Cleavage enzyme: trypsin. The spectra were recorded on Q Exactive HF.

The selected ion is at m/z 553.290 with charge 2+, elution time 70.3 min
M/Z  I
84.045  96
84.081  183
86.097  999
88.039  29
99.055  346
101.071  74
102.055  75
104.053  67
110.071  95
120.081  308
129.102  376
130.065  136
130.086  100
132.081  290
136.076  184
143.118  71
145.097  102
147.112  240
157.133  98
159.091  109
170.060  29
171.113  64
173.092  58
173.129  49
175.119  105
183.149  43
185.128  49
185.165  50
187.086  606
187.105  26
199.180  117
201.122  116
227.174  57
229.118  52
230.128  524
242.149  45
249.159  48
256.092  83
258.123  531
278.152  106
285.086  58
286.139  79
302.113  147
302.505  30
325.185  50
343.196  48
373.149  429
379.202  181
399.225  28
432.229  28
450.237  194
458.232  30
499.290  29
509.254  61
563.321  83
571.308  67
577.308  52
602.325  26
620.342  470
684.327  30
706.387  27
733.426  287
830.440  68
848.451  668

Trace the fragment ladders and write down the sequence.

The precursor, m/z 553.290 with charge state 2+, has neutral mass 1104.565 Da.

y series, C-terminal end first, starting from the mass of water plus a proton (19.018):
y1 147.112: +128.094 = K
y2 278.152: +131.040 = M
y3 379.202: +101.050 = T
y4 450.237: +71.035 = A
y5 563.321: +113.084 = L/I
y6 620.342: +57.021 = G
y7 733.426: +113.084 = L/I
y8 848.451: +115.025 = D
Subtract the last y ion from the whole peptide (MH+): 257.12 = a gap, perhaps A + W, or E + K

From a start of one proton (1.007), the b ions read from the N-terminal end:
b2 258.123: +257.116 = a gap, perhaps A + W, or E + Q
b3 373.149: +115.026 = D

These steps get as far as {257.116}DLGLATMK, leaving the gaps open. Leu and Ile weigh the same, so both are written L.

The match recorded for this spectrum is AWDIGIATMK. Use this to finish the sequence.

Gap 257.116 -> AW (257.116)
The whole peptide comes to 1104.564 Da, against 1104.565 measured.

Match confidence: 99%
Peaks accounted for: y1+ +K = 147.112; y2+ +M = 278.152; y3+ +T = 379.202; y4+ +A = 450.237; y5+ +I = 563.321; y6+ +G = 620.342; y7+ +I = 733.426; y8+ +D = 848.451; b2+ +AW = 258.123; b3+ +D = 373.149; y1-H2O+ = 129.102; y1-NH3+ = 130.086; y4-H2O+ = 432.229; y8-H2O+ = 830.440; y9-NH3++ = 509.254; a2+ = 230.128; int(IG-CO) = 143.118; int(AT-CO) = 145.097; int(IA-CO) = 157.133; int(IG) = 171.113; int(AT) = 173.092; int(IA) = 185.128; int(DI-CO) = 201.122; int(DI) = 229.118; int(GIA) = 242.149; int(DIG) = 286.139; int(WD) = 302.113; int(GIAT) = 343.196; int(DIGI) = 399.225; K-NH3 immonium = 84.081; L/I immonium = 86.097; D immonium = 88.039; M immonium = 104.053; W immonium = 159.091